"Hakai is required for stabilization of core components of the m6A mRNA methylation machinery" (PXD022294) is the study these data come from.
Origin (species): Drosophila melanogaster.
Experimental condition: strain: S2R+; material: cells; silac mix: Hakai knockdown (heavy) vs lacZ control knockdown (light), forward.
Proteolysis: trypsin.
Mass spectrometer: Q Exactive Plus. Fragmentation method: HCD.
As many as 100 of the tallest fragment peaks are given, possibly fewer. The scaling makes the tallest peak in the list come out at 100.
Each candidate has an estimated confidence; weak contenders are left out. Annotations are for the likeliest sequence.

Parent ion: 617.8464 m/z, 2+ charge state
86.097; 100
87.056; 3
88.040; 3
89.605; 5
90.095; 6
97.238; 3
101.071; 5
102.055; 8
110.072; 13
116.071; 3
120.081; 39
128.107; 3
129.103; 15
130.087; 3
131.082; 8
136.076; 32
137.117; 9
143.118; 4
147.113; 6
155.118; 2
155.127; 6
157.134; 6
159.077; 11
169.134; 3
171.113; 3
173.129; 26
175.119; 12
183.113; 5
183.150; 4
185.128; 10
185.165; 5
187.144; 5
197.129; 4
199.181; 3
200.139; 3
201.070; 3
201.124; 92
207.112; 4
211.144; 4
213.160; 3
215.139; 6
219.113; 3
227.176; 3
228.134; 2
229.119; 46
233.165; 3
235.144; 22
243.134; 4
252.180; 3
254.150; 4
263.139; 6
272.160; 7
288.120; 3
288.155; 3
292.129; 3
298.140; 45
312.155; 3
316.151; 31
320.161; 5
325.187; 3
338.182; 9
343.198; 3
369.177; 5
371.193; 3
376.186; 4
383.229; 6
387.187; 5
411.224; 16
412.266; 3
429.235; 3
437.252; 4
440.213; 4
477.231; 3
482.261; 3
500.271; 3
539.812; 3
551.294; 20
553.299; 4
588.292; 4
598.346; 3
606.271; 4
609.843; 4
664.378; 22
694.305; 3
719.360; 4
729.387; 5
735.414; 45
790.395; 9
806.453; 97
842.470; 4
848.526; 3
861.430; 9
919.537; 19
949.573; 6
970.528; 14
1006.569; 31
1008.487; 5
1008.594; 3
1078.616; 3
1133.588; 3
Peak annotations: 175.12 (y1 +R); 338.18 (y2 +Y); 437.25 (y3 +V); 551.29 (y4 +N); 664.38 (y5 +L); 735.41 (y6 +A); 806.45 (y7 +A); 919.54 (y8 +I); 1006.57 (y9 +S); 229.12 (b2 +DL); 316.15 (b3 +S); 429.24 (b4 +I); 500.27 (b5 +A); 298.14 (b3-H2O); 411.22 (b4-H2O); 482.26 (b5-H2O); 553.30 (b6-H2O); 88.04 (a1); 201.12 (a2); 288.16 (a3); 157.13 (internal IA-CO); 185.13 (internal IA); 200.14 (internal LN-CO); 228.13 (internal LN); 235.14 (internal VY-CO); 254.15 (internal SIA-H2O); 263.14 (internal VY); 272.16 (internal SIA); 343.20 (internal SIAA); 86.10 (L/I immonium); 87.06 (N immonium); 136.08 (Y immonium)
Candidate: DLSIAALNVYR (secure)
Modifications: none
Calculated monoisotopic mass: 1233.6717 Da
Precursor mass error: +5.3 ppm
Cleavages seen: 9 of 10
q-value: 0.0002
Order not fixed by the main ion series: D1-L2